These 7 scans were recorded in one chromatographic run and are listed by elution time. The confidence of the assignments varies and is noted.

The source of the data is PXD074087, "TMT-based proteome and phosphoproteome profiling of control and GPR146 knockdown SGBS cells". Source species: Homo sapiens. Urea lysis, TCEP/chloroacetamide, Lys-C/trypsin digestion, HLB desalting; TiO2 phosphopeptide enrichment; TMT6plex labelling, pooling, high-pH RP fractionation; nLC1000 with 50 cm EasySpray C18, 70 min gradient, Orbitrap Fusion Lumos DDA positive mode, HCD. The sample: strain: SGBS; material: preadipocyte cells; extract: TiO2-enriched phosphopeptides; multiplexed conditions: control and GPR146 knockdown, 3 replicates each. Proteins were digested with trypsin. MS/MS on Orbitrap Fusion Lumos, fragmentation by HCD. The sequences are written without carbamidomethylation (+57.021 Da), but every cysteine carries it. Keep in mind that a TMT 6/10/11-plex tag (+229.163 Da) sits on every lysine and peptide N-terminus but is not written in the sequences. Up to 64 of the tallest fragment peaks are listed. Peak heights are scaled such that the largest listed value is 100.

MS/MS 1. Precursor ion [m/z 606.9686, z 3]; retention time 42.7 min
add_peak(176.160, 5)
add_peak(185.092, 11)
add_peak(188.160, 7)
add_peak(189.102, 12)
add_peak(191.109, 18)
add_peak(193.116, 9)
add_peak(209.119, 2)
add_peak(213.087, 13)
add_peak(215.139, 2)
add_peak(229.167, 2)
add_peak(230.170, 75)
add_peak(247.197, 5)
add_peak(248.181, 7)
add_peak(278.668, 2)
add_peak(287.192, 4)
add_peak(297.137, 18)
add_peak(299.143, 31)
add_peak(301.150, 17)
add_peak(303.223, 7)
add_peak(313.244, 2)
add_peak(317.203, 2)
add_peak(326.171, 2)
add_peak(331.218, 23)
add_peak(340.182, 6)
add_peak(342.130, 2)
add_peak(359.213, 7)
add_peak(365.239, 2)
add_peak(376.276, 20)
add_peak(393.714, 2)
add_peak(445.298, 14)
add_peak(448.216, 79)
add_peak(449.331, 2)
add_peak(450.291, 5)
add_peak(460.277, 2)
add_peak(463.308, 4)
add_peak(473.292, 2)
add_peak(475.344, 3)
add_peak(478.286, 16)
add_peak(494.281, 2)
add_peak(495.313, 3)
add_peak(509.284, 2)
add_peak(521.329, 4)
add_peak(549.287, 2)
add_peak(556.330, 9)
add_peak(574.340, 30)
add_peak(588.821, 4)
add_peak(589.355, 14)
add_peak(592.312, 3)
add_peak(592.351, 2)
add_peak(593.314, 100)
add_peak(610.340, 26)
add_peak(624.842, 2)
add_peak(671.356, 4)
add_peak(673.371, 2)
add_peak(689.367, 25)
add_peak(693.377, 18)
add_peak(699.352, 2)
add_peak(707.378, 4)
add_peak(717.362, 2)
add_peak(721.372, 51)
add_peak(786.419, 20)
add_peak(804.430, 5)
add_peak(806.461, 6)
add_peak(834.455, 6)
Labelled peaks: {"y1": 376.28, "y2": 463.31, "y3": 592.35, "y4": 707.38, "y5": 804.43, "b1": 331.22, "b2": 478.29, "b3": 593.31, "b4": 721.37, "b5": 834.46, "y2-H2O": 445.30, "y3-H2O": 574.34, "y4-H2O": 689.37, "y5-H2O": 786.42, "y5-H2O²⁺": 393.71, "b2-H2O": 460.28, "a1": 303.22, "a2": 450.29, "a4": 693.38, "a5": 806.46, "int PD-CO": 185.09, "int PD": 213.09, "int PDE": 342.13, "whole tag": 230.17}
What it could be:
1) TFDQLT(ph)PDESK (confidence 99%)
Backbone bonds with an ion: 10 of 10 | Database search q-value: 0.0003 | Protein match: Reticulocalbin-1 (RCN1, Q15293) | Location: 71-81

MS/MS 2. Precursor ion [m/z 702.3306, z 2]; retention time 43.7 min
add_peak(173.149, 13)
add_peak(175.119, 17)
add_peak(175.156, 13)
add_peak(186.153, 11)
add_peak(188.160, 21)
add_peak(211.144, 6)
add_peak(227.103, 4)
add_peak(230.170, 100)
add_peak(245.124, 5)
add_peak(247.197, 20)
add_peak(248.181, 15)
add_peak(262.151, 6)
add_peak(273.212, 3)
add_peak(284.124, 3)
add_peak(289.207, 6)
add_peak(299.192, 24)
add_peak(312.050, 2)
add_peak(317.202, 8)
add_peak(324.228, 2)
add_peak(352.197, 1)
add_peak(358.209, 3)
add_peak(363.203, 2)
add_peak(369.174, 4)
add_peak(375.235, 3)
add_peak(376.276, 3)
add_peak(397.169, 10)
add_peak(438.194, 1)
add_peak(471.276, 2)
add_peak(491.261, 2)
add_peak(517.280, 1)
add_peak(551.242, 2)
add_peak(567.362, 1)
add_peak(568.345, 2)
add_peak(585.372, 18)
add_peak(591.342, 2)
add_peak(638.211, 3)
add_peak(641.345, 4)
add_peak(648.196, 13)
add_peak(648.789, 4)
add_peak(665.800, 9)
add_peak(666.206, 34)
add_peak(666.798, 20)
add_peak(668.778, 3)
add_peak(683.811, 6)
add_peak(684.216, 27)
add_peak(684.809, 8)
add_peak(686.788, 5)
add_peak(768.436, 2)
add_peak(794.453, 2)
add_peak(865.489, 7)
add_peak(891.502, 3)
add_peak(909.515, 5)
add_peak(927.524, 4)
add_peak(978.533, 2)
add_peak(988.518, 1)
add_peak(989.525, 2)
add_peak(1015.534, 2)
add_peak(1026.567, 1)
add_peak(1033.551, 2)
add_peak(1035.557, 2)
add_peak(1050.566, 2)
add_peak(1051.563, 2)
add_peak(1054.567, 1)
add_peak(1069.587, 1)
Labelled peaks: {"y1": 175.12, "y2": 262.15, "y3": 375.24, "y5": 585.37, "b1": 397.17, "b3": 551.24, "y2-NH3": 245.12, "y3-NH3": 358.21, "y5-H2O": 567.36, "y5-NH3": 568.35, "y9-H3PO4": 909.52, "a1": 369.17, "whole tag": 230.17}
What it could be:
1) S(ph)PGTS(ph)PLLSR (confidence 80%)
2) S(ph)PGT(ph)SPLLSR (confidence 10%)
Protein match: La-related protein 6 (LARP6, Q9BRS8) | Location: 447-456

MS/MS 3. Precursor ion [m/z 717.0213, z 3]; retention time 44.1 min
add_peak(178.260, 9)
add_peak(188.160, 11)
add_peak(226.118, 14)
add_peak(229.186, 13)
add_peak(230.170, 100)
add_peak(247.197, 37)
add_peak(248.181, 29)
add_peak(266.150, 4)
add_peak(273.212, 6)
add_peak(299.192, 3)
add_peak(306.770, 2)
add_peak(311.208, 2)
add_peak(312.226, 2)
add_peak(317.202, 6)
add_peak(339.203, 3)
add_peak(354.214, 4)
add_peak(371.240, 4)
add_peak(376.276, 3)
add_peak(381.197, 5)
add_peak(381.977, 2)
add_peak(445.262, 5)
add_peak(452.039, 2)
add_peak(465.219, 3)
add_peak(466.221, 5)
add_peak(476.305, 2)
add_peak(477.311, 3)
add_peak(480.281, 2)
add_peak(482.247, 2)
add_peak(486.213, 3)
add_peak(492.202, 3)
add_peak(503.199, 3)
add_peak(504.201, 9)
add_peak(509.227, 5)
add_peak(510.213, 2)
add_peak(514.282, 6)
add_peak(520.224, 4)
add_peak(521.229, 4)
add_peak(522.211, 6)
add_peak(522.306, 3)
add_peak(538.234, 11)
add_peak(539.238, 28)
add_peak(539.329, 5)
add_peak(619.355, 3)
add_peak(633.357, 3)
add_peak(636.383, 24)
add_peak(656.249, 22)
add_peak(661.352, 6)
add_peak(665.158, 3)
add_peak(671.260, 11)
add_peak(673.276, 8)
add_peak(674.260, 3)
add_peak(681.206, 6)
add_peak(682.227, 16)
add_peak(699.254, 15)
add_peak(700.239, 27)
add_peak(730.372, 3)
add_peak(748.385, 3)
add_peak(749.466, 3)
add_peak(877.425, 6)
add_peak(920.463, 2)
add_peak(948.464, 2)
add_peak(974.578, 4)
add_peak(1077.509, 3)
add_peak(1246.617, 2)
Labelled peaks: {"y3": 371.24, "y5": 539.33, "y6": 636.38, "y7": 749.47, "y9": 974.58, "b1": 317.20, "b2": 445.26, "y3-NH3": 354.21, "y5-NH3": 522.31, "y6-NH3": 619.36, "b3-H3PO4": 514.28, "b4-H3PO4": 661.35, "b5-H3PO4": 748.39, "b6-H3PO4": 877.43, "b7-H3PO4": 948.46, "b8-H3PO4": 1077.51, "whole tag": 230.17}
What it could be:
1) SQS(ph)FSEAEPQLPPAPVR (confidence 75%)
2) SQSFS(ph)EAEPQLPPAPVR (confidence 20%)
Protein match: Tensin-1 (TNS1, Q9HBL0) | Location: 744-760

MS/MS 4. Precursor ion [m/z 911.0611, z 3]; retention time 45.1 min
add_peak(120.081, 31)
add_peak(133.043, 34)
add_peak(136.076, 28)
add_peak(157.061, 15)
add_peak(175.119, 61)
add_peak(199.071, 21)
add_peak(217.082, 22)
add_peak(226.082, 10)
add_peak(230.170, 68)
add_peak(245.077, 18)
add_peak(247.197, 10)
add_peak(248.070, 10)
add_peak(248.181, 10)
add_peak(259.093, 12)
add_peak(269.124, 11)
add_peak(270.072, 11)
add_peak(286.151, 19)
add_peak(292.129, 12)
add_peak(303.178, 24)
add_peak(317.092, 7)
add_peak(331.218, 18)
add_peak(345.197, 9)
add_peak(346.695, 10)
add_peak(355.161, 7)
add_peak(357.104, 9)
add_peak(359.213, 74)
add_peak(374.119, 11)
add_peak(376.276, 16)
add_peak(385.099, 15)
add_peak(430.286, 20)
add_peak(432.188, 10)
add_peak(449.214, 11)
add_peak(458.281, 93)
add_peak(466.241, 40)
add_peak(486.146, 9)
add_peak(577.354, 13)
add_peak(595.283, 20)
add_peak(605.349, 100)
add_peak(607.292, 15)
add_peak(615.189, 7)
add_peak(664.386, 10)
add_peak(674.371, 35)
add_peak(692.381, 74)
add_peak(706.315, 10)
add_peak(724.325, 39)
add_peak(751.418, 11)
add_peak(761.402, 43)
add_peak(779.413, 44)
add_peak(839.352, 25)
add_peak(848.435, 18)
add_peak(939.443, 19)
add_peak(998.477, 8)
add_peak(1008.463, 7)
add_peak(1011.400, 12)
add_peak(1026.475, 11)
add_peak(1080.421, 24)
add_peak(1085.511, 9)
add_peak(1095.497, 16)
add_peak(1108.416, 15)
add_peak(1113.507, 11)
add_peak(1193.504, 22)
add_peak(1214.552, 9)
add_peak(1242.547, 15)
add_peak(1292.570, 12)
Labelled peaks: {"y1": 175.12, "y2": 303.18, "y3": 466.24, "y4": 595.28, "y5": 724.33, "y6": 839.35, "y8": 1011.40, "b1": 359.21, "b2": 458.28, "b3": 605.35, "b4": 692.38, "b5": 779.41, "b6": 939.44, "b7": 1026.48, "b8": 1113.51, "b9": 1242.55, "y2-NH3": 286.15, "y3-NH3": 449.21, "y5-H2O": 706.32, "y9-H3PO4": 1080.42, "y10-H3PO4": 1193.50, "y11-H3PO4": 1292.57, "b4-H2O": 674.37, "b5-H2O": 761.40, "b7-H2O": 1008.46, "b8-H2O": 1095.50, "a1": 331.22, "a2": 430.29, "a3": 577.35, "a4": 664.39, "a5": 751.42, "a7": 998.48, "a8": 1085.51, "a9": 1214.55, "int SE-H2O": 199.07, "int SE": 217.08, "int DE": 245.08, "int SC": 248.07, "int EE": 259.09, "int YQ": 292.13, "int DEE": 374.12, "imm(F)": 120.08, "imm(C(cam))": 133.04, "imm(Y)": 136.08, "whole tag": 230.17}
What it could be:
1) EVFSSCSSEVVLS(ph)GDDEEYQR (confidence 99%)
Backbone bonds with an ion: 16 of 20 | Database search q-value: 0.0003 | Protein match: Neuroblast differentiation-associated protein AHNAK (AHNAK, Q09666) | Location: 103-123

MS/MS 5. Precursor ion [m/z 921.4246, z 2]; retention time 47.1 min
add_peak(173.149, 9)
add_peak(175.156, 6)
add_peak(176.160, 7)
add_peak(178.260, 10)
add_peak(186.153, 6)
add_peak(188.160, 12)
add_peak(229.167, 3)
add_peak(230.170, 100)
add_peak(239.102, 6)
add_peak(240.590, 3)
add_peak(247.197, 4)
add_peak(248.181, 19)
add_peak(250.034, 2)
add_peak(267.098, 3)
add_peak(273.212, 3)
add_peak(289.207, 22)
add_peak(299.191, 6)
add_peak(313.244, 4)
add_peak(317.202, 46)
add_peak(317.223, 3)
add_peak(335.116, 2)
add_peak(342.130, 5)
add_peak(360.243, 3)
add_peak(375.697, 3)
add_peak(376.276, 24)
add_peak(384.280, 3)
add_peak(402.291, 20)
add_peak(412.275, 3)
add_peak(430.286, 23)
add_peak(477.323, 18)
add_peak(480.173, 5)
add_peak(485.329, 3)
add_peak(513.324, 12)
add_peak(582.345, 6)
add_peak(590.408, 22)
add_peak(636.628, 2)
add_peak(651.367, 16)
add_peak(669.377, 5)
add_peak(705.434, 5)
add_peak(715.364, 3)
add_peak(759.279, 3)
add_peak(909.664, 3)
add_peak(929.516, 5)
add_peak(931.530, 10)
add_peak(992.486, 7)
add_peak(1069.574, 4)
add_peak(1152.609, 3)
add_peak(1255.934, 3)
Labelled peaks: {"y1": 376.28, "y2": 477.32, "y3": 590.41, "y4": 705.43, "y6": 931.53, "b1": 317.20, "b2": 430.29, "b2-H2O": 412.28, "b3-CH4SO": 513.32, "a1": 289.21, "a2": 402.29, "int PED": 342.13, "whole tag": 230.17}
What it could be:
1) SLM(ox)S(ph)S(ph)PEDLTK (confidence 98%)
Backbone bonds with an ion: 7 of 10 | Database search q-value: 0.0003 | Protein match: Microtubule-associated protein 1B (MAP1B, P46821) | Location: 828-838

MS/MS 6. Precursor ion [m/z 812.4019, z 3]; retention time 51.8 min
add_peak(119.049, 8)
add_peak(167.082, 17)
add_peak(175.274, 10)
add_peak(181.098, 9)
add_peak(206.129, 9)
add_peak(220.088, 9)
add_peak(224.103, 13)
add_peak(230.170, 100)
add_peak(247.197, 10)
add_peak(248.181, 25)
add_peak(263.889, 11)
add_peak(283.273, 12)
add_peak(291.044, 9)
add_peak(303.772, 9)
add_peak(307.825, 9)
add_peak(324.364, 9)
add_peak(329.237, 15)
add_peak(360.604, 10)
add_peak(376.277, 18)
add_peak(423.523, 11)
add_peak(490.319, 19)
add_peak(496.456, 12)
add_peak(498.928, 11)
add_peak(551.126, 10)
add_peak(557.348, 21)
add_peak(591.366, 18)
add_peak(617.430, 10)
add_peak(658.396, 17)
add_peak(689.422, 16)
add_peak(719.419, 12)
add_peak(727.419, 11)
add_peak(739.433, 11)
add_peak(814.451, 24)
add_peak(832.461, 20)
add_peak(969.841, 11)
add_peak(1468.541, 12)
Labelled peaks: {"y1": 376.28, "y2": 490.32, "y3": 591.37, "b1": 329.24, "b3": 557.35, "b4": 658.40, "b6": 832.46, "b5-H2O": 727.42, "b6-H2O": 814.45, "whole tag": 230.17}
What it could be:
1) VLDTSSLT(ph)QSAPAS(ph)PTNK (confidence 40%)
2) VLDTSSLTQS(ph)APAS(ph)PTNK (confidence 30%)
3) VLDTSSLT(ph)QS(ph)APASPTNK (confidence 10%)

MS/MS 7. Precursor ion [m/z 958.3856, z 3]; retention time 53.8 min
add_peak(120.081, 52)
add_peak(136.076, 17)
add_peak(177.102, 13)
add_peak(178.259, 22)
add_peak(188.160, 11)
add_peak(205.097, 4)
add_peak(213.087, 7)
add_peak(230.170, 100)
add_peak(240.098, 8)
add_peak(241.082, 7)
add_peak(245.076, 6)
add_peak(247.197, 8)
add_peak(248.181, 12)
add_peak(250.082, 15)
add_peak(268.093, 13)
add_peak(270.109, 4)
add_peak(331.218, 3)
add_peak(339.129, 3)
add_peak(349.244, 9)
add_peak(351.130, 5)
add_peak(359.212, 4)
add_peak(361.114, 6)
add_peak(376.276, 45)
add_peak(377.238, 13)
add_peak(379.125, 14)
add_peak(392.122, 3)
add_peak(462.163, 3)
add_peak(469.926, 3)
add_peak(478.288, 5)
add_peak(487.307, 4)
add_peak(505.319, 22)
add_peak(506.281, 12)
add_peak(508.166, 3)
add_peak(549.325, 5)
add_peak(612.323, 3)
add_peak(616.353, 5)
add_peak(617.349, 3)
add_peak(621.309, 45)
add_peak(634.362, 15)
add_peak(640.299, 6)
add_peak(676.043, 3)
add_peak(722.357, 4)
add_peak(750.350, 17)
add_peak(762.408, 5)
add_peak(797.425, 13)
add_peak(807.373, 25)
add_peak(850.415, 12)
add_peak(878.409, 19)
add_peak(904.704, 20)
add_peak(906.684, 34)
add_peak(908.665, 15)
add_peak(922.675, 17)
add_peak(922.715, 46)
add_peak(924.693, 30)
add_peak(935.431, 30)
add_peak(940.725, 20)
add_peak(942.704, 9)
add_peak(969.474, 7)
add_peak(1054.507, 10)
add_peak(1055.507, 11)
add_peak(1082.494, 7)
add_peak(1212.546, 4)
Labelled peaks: {"y1": 376.28, "y2": 505.32, "y3": 634.36, "y4": 797.43, "y6": 969.47, "b1": 377.24, "b2": 506.28, "b3": 621.31, "b4": 750.35, "b5": 807.37, "b6": 878.41, "b7": 935.43, "b8": 1082.49, "y2-H2O": 487.31, "y3-H2O": 616.35, "a1": 349.24, "a2": 478.29, "a4": 722.36, "a6": 850.42, "a8": 1054.51, "int GF-CO": 177.10, "int GF": 205.10, "int ED": 245.08, "imm(F)": 120.08, "imm(Y)": 136.08, "whole tag": 230.17, "a8 isotope": 1055.51}
What it could be:
1) FEDEGAGFEES(ph)S(ph)ETGDYEEK (confidence 45%)
2) FEDEGAGFEES(ph)SET(ph)GDYEEK (confidence 30%)
3) FEDEGAGFEESS(ph)ET(ph)GDYEEK (confidence 25%)
Protein match: Microtubule-associated protein 1B (MAP1B, P46821) | Location: 926-945